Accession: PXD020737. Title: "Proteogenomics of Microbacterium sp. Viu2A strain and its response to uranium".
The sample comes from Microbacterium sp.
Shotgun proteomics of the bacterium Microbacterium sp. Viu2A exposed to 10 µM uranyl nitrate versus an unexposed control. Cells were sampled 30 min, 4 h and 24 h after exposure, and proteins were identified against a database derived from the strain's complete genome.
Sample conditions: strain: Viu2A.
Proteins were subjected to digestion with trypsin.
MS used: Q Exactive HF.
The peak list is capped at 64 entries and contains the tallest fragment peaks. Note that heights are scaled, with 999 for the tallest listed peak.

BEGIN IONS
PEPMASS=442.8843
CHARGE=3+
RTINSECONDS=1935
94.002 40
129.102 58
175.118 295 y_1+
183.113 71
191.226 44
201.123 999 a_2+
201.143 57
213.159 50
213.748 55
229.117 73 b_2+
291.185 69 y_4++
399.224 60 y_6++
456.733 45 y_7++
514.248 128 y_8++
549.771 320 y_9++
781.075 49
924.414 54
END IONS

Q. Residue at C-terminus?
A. Arginine (R).

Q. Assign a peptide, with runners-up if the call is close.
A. {"DLADDTDRLHR": "99%"}

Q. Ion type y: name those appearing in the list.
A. y1, y4, y6, y7, y8 and y9.

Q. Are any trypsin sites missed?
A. The number of missed sites is 1: after R8.

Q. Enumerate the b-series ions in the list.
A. b2.